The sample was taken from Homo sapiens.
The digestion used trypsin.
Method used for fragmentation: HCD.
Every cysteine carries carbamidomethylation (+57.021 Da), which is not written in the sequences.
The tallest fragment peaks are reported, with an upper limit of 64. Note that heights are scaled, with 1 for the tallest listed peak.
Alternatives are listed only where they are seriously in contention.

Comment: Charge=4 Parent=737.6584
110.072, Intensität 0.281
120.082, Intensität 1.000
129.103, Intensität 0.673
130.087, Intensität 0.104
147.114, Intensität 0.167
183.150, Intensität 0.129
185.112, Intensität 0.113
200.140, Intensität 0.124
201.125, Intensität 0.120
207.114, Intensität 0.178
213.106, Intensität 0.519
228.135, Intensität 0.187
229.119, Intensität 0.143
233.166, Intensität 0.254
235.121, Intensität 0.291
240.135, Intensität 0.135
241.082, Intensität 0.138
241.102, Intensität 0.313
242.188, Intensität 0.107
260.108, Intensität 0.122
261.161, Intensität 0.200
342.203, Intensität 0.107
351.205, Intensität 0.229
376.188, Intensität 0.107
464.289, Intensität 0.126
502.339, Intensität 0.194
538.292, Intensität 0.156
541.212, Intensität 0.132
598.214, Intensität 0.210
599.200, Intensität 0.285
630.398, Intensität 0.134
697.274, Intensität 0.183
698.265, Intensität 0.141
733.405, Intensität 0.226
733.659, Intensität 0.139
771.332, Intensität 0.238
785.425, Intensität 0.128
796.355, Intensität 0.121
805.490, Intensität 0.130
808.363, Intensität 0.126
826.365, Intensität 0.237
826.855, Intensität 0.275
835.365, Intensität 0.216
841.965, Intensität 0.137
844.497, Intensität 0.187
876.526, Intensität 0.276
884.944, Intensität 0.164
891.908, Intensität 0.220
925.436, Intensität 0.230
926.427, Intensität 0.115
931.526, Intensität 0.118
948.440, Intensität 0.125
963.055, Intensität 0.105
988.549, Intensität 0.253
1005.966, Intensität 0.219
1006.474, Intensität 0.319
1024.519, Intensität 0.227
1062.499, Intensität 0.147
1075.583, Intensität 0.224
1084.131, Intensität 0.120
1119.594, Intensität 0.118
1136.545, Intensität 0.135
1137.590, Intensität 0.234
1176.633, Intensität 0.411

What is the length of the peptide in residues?
The peptide has 26 residues.

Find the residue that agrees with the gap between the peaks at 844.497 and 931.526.
The distance between the peaks is 87.029, which fits the residue mass of serine (S), 87.032.

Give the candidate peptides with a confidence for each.
HPLFSEDVVLKLFLSFSGSDVQNKLK
Est. probability: 0.99

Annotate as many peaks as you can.
y1 (147.114) | y4 (502.339) | y5 (630.398) | y7 (844.497) | y8 (931.526) | y9 (988.549) | y10 (1075.583) | y10++ (538.292) | y14++ (785.425) | y15++ (841.965) | b2 (235.121) | b8 (925.436) | b9 (1024.519) | b10 (1137.590) | y1-H2O (129.103) | y1-NH3 (130.087) | y2-H2O (242.188) | b7-H2O (808.363) | b10-H2O (1119.594) | precursor-NH3++++ (733.405) | imm. H (110.072) | imm. F (120.082) | precursor-NH3++++ M+1 (733.659)

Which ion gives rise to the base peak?
For m/z 120.082, the assignment is imm. F: the immonium ion of phenylalanine.

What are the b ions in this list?
b2, b8, b9 and b10.

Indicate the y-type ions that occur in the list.
y1, y4, y5, y7, y8, y9, y10, y14 and y15.

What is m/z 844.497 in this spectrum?
The peak at m/z 844.497 is the ion y7, which here means the last 7 residues (DVQNKLK), charge 1+.